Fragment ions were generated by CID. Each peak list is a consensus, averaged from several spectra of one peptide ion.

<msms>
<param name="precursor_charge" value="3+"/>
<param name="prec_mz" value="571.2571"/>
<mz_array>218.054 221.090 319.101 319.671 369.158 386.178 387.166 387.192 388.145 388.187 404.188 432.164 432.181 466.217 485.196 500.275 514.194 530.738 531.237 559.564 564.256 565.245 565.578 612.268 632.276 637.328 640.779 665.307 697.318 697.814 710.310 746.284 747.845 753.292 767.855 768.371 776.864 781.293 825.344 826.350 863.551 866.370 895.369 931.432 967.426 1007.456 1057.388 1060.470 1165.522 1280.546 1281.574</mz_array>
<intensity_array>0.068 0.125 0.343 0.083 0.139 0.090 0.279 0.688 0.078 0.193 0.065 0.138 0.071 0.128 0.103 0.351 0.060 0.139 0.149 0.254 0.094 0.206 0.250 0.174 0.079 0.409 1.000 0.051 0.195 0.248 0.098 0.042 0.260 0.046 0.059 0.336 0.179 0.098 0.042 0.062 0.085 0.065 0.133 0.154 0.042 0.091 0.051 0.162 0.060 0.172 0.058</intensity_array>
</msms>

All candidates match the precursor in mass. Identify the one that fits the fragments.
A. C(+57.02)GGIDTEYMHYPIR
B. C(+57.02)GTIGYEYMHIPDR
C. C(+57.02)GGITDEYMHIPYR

Answer: B
How many b and y ions match? 2 for A, 17 for B and 3 for C.

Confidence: near certain, 99%
Fragment assignments: 218.05 is b2+, 221.09 is internal GY, 319.10 is b3+, 387.19 is y3+, 404.19 is a4+, 432.16 is internal YMH, 432.18 is b4+, 466.22 is y7++, 500.28 is y4+, 530.74 is y8++, 531.24 is y8++ isotope, 565.25 is precursor-H2O+++, 565.58 is precursor-NH3+++, 612.27 is y9++, 637.33 is y5+, 640.78 is y10++, 697.32 is y11++, 697.81 is y11++ isotope, 747.85 is y12++, 768.37 is y6+, 781.29 is b7+, 931.43 is y7+, 1057.39 is b9-H2O+, 1060.47 is y8+, 1280.55 is y10+